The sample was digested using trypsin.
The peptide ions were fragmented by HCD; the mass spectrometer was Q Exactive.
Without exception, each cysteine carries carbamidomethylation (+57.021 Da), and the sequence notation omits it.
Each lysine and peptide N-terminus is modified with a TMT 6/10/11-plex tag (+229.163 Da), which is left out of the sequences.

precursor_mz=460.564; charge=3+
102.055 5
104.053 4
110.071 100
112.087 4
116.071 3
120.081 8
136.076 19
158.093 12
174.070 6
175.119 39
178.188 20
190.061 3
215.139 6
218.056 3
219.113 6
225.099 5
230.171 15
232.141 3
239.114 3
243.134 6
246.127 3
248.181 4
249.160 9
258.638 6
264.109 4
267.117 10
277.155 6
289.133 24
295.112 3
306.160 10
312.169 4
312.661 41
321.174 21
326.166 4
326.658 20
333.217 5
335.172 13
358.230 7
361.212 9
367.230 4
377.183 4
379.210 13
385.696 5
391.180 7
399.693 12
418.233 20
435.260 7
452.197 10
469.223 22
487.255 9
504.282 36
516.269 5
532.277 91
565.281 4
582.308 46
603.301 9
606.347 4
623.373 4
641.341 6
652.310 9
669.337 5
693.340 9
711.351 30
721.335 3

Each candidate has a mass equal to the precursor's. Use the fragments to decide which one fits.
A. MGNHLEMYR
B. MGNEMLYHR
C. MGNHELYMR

Best fit: C

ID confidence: confident
Fragment ions:
| m/z | ion |
|---|---|
| 102.06 | imm E |
| 104.05 | imm M |
| 110.07 | imm H |
| 112.09 | imm R-NH3 |
| 136.08 | imm Y |
| 158.09 | y1-NH3 |
| 175.12 | y1 |
| 215.14 | int EL-CO |
| 230.17 | tag ion |
| 243.13 | int EL |
| 249.16 | int LY-CO |
| 267.12 | int YM-CO |
| 277.16 | int LY |
| 289.13 | y2-NH3 |
| 295.11 | int YM |
| 306.16 | y2 |
| 326.17 | b4-H2O++ |
| 326.66 | b4-NH3++ |
| 333.22 | a1 |
| 335.17 | b4++ |
| 361.21 | b1 |
| 391.18 | b5-NH3++ |
| 399.69 | b5++ |
| 418.23 | b2 |
| 452.20 | y3-NH3 |
| 469.22 | y3 |
| 504.28 | a3 |
| 532.28 | b3 |
| 565.28 | y4-NH3 |
| 582.31 | y4 |
| 641.34 | a4 |
| 652.31 | b4-NH3 |
| 669.34 | b4 |
| 693.34 | y5-H2O |
| 711.35 | y5 |